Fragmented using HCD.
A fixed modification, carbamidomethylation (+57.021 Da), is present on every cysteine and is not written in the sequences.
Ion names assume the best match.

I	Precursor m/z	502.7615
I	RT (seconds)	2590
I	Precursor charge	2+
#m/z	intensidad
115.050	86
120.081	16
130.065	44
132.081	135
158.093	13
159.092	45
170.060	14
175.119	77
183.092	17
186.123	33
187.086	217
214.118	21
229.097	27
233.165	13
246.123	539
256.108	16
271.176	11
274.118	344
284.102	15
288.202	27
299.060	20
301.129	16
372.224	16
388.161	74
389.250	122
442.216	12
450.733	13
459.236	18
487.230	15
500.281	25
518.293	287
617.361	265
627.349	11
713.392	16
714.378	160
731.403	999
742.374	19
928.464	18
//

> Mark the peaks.
175.12 = y1 +R | 288.20 = y2 +L | 389.25 = y3 +T | 518.29 = y4 +E | 617.36 = y5 +V | 731.40 = y6 +N | 274.12 = b2 +SW | 388.16 = b3 +N | 487.23 = b4 +V | 158.09 = y1-17 | 271.18 = y2-17 | 372.22 = y3-17 | 500.28 = y4-18 | 713.39 = y6-18 | 714.38 = y6-17 | 450.73 = y7-17^2 | 256.11 = b2-18 | 246.12 = a2 | 459.24 = a4 | 186.12 = int NV-28 | 214.12 = int NV | 301.13 = int WN | 159.09 = Imm-W

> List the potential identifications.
{"SWNVETLR": "high, 99%"}

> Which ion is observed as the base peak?
The signal at m/z 731.403 corresponds to y6, namely the last 6 residues (NVETLR), charge 1+.

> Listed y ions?
y1, y2, y3, y4, y5 and y6.

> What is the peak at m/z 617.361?
What appears at m/z 617.361 is y5, namely the last 5 residues (VETLR), charge 1+.